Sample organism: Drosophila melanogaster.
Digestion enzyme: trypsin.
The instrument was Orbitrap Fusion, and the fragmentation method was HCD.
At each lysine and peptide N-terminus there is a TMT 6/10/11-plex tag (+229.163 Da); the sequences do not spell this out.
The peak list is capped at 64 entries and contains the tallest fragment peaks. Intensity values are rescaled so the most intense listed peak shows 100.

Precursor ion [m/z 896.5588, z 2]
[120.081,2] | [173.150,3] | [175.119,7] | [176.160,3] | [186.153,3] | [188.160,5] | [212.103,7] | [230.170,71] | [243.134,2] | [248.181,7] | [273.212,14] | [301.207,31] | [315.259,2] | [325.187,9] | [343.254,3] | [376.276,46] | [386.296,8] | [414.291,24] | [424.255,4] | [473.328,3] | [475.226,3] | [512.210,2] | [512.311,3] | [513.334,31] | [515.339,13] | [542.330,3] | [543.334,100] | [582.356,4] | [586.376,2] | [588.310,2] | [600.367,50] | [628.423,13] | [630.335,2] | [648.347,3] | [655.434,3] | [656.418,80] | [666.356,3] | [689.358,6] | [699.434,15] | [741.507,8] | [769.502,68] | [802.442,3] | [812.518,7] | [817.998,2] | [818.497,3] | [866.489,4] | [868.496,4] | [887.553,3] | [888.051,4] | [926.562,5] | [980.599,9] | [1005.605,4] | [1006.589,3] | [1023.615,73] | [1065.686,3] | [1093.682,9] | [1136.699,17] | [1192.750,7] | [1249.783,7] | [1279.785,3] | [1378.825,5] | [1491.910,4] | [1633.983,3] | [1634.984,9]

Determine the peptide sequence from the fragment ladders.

Precursor (2+) at m/z 896.5588: neutral mass 1791.103 Da.

Here is the y series, read from the C-terminus and starting from water plus a proton (19.018):
y1 376.276: +357.258 = K(+229.16)
y2 513.334: +137.058 = H
y3 600.367: +87.033 = S
y4 699.434: +99.067 = V
y5 812.518: +113.084 = L/I
y6 926.562: +114.044 = N
y7 1023.615: +97.053 = P
y8 1136.699: +113.084 = L/I
y9 1249.783: +113.084 = L/I
y10 1378.825: +129.042 = E
y11 1491.910: +113.085 = L/I
Gap between the last y ion and the whole peptide (MH+): 300.20 = A with the terminal +229.16

In the b series, reading runs from the N-terminus and begins at a proton (1.007):
b1 301.207: +300.200 = A with the terminal +229.16
b2 414.291: +113.084 = L/I
b3 543.334: +129.043 = E
b4 656.418: +113.084 = L/I
b5 769.502: +113.084 = L/I
b7 980.599: +211.097 = a gap consistent with N + P
b8 1093.682: +113.083 = L/I
b9 1192.750: +99.068 = V
b10 1279.785: +87.035 = S
Delta (MH+ - H2O - last b): 494.31 = a gap consistent with H + K(+229.16)

ALEILPNLVSHK, calculated mass 1791.102 Da, is the peptide that was matched. Telling L from I takes more than these masses.

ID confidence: 99%
Assigned peaks:
212.103 PN internal
230.170 intact tag
243.134 LE internal
273.212 a1+
301.207 b1+
325.187 LPN internal
376.276 y1+
386.296 a2+
414.291 b2+
424.255 PNLV internal
512.311 y7++
513.334 y2+
515.339 a3+
543.334 b3+
582.356 y3-H2O+
600.367 y3+
628.423 a4+
648.347 PNLVSH internal
656.418 b4+
699.434 y4+
741.507 a5+
769.502 b5+
812.518 y5+
887.553 p-H2O++
888.051 p-NH3++
926.562 y6+
980.599 b7+
1005.605 y7-H2O+
1006.589 y7-NH3+
1023.615 y7+
1065.686 a8+
1093.682 b8+
1136.699 y8+
1192.750 b9+
1249.783 y9+
1279.785 b10+
1378.825 y10+
1491.910 y11+